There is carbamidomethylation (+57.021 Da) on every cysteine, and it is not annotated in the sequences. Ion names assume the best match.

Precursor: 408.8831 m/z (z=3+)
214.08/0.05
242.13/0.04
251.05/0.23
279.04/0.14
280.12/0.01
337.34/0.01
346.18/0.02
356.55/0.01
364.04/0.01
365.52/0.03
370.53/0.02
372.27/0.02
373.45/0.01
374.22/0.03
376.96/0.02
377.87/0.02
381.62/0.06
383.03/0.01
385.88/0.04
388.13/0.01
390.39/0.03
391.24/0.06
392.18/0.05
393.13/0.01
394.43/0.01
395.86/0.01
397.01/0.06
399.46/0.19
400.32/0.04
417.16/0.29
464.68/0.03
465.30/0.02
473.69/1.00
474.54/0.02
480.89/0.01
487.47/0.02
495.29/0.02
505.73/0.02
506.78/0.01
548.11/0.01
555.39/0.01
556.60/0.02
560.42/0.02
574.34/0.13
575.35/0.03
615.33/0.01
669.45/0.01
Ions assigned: 251.05 [a2]; 279.04 [b2]; 374.22 [b3-18]; 381.62 [y6^2]; 417.16 [y7^2]; 473.69 [y8^2]; 495.29 [y4]
Possible peptides:
  DYLATR[+10.0083]PNEK[+8.0142]: 0.99
Formula: C40[13C]12H83N9[15N]6O18 | Intensity explained: 61% | Cleavages seen: 4 of 9 | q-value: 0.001 | From protein: 3-hydroxy-3-methylglutaryl coenzyme A synthase (mvaS, A0A0H3KAI2) | Organism: Staphylococcus aureus

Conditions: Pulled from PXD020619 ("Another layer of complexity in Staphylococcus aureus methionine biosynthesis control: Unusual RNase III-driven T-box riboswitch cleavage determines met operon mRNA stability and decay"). Taxonomy: Staphylococcus aureus subsp. aureus str. Newman. Glass-bead lysis, TCEP reduction, iodoacetamide alkylation, tryptic in-solution digest, C18 ZipTip desalting; nanoLC (20 cm C18, 180 min acetonitrile gradient) on Orbitrap Elite/Velos Pro, full scan at 60,000 resolution, top-20 CID MS/MS in ion trap. The protease used was trypsin. Which fragmentation method? CID. Fragment tolerance: 0.5 m/z.